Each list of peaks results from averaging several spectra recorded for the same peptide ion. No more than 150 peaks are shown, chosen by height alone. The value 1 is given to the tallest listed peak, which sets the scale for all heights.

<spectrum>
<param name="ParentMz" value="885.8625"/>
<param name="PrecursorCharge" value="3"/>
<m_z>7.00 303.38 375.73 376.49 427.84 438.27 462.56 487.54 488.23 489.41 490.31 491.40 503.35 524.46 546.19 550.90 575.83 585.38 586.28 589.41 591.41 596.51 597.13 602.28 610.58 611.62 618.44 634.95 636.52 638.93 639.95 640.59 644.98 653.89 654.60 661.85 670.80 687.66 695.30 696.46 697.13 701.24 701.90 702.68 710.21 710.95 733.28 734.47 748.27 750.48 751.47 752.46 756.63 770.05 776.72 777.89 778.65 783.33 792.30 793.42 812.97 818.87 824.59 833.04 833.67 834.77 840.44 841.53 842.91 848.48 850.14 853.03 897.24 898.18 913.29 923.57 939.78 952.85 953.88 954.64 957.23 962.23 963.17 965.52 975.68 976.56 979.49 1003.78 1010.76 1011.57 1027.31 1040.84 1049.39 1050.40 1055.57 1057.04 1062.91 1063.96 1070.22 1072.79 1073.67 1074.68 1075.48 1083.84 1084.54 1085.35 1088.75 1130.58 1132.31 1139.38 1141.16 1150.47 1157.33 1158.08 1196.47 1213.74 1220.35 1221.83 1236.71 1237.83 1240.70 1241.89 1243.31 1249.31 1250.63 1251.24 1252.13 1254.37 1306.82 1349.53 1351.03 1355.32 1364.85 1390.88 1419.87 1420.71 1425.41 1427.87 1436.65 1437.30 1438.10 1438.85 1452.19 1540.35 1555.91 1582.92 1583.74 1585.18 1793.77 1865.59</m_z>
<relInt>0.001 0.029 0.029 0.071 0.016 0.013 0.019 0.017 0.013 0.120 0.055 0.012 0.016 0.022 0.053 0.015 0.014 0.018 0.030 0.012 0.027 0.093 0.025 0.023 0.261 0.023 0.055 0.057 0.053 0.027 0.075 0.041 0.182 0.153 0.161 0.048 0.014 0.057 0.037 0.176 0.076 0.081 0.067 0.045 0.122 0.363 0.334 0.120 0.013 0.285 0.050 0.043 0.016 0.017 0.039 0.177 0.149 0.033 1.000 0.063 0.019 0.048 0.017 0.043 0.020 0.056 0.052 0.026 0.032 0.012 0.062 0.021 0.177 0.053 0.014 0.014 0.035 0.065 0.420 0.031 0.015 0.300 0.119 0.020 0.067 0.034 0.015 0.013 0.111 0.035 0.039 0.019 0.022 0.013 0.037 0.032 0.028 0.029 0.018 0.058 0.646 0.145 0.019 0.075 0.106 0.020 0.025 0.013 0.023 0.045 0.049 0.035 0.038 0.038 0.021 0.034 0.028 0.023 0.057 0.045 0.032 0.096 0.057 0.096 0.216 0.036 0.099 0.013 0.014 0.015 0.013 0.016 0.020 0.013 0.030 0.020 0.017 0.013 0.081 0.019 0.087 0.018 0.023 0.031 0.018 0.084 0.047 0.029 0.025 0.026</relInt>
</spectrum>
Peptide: [TMT6plex]-LFQDK[TMT6plex]ESLYPLLNFLK[TMT6plex] (secure)
Modified residues: a TMT 6/10/11-plex tag on the N-terminus, a TMT 6/10/11-plex tag on K5 and a TMT 6/10/11-plex tag on K16
Formula: C119[13C]12H206N23[15N]3O31
Explained intensity: 49%
Bond coverage: 12 of 15
Source protein: Sucrose synthase 1 (SH-1, P04712)
Position in protein: 165-180
Order taken from the database: Q3-D4, K5-E6, L15-K16
Peak labels: 489.41 = y2+, 610.58 = b6++ or y8-NH3++, 636.52 = y3+, 644.98 = b7-H2O++, 653.89 = b7++, 710.21 = y10-H2O++ or b8++, 733.28 = b4+, 734.47 = b4+ 13C, 750.48 = y4+, 751.47 = y4+ 13C, 792.30 = b9++, 840.44 = b10++, 897.24 = b11++, 953.88 = b12++, 962.23 = y12++, 1010.76 = b13++ or y13-H2O++, 1073.67 = y7+, 1074.68 = y7+ 13C, 1083.84 = y14++, 1084.54 = b14++, 1157.33 = y15++, 1236.71 = y8+, 1237.83 = y8+ 13C, 1436.65 = y10+, 1582.92 = b9+, 1583.74 = b9+ 13C

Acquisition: The sample derives from Zea mays. Fragmentation was carried out by CID. MS2 resolution: low (0.5 m/z tolerance).